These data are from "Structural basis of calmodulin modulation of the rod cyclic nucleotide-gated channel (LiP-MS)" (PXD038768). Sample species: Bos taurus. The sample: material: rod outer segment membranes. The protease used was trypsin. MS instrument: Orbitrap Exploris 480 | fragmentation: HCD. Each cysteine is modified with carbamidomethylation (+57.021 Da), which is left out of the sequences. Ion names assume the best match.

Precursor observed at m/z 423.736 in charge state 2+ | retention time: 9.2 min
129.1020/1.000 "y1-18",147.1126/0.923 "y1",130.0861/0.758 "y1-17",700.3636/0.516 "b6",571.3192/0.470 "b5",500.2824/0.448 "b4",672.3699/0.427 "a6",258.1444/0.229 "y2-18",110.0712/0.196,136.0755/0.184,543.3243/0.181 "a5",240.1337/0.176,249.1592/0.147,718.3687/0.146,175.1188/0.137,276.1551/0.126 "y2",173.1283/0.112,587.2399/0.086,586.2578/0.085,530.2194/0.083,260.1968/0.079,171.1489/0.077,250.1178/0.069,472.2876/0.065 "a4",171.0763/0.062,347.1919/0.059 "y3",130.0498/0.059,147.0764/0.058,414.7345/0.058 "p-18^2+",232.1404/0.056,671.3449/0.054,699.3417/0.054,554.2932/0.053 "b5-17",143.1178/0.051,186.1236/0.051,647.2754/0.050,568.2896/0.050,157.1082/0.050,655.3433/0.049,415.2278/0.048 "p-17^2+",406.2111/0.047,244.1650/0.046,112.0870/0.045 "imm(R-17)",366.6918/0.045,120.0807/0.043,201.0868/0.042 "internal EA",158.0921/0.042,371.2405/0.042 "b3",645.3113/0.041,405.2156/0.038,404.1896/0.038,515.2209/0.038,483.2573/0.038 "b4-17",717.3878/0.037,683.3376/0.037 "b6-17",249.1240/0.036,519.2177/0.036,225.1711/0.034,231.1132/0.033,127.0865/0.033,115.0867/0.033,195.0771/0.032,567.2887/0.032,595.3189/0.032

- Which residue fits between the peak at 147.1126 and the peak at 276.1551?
  The gap amounts to 129.0425; the matching residue is glutamate (E) at residue mass 129.0426.

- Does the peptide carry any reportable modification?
  The answer is no.

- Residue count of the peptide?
  It has 7 residues.

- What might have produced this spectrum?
  RITEAEK
Probability correct: 98%